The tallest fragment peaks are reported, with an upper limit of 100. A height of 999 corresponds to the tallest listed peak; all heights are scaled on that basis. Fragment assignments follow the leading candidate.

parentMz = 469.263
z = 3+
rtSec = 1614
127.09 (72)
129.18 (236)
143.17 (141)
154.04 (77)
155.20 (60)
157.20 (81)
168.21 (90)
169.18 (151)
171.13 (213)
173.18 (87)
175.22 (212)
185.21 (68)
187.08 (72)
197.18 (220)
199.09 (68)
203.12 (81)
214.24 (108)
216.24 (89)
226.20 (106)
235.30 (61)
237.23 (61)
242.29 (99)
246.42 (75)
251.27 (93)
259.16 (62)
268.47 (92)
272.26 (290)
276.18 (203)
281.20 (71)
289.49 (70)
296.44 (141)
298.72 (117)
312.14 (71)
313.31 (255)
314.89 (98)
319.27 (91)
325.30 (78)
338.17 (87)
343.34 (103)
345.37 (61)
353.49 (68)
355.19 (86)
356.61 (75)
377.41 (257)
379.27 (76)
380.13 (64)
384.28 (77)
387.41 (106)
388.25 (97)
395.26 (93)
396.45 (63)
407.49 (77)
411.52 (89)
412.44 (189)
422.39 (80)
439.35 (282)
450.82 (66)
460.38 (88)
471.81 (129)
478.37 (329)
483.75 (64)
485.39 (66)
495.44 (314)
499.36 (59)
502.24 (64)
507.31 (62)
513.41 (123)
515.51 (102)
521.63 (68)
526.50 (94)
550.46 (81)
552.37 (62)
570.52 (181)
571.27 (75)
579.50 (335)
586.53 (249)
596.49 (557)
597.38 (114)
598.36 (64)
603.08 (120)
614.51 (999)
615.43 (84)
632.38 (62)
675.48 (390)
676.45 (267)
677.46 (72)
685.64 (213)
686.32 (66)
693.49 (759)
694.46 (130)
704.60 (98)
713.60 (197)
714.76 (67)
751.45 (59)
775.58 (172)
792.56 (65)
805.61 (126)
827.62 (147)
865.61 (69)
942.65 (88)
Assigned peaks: y1 +R at 175.22, y2 +T at 276.18, y3 +T at 377.41, y4 +T at 478.37, y5 +T at 579.50, y6 +N at 693.49, y7 +V at 792.56, b2 +RG at 214.24, b3 +V at 313.31, b4 +V at 412.44, b5 +T at 513.41, b6 +T at 614.51, b7 +V at 713.60, b8 +N at 827.62, b10²⁺ +TT at 515.51, y4-H2O at 460.38, b5-H2O at 495.44, y1-H2O or b3²⁺ at 157.20, b6-H2O or y11²⁺ at 596.49, b6 13C at 615.43, y6 13C at 694.46, b7 13C at 714.76
Peptide candidates:
1. RGVVTTVNTTTTR 0.99
Formula: C57H104N20O21 | Source protein: Uncharacterized protein (DR_1483, Q9RUA8) | Protein's organism: Deinococcus radiodurans | Precursor neutral mass: 1404.767 Da

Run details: Protease: trypsin. Acquired with HCD fragmentation. Fragment tolerance: 0.5 m/z.